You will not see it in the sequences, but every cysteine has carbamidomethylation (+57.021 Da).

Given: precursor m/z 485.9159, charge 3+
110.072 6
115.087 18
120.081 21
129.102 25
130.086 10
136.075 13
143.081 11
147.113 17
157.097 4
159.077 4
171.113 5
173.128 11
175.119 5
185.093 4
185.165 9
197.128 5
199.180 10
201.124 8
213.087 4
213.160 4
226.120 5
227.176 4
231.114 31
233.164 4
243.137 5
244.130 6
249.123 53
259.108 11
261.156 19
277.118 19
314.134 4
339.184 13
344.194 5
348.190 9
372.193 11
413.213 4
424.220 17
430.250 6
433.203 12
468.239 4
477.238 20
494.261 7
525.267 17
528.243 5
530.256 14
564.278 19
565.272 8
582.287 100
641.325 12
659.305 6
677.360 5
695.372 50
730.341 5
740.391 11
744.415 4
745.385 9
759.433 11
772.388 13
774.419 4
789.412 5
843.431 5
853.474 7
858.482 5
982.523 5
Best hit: AAETTELVLDHEK
Estimated probability: 90%
Elemental formula: C62H102N16O24
Calculated monoisotopic mass: 1454.7253 Da
Precursor mass error: +0.4 ppm
Backbone bonds with an ion: 8 of 12
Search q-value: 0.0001
Order not shown by the fragments: E3-T5, H11-E12
Annotation: [(110.072, "immonium H"), (115.087, "a2"), (129.102, "y1-H2O"), (130.086, "y1-NH3"), (143.081, "b2"), (147.113, "y1"), (244.130, "a3"), (413.213, "y3"), (528.243, "y4"), (641.325, "y5"), (740.391, "y6"), (853.474, "y7"), (982.523, "y8")]

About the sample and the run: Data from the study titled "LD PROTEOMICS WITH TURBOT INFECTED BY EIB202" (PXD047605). The sample originates from Scophthalmus maximus. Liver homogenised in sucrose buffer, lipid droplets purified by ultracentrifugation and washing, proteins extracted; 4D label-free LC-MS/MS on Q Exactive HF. The sample: material: liver lipid droplets; time: 48 hours post-injection; treatment: PBS injection (control). Digestion: trypsin. For these measurements the instrument was Q Exactive HF and fragmentation was done by HCD.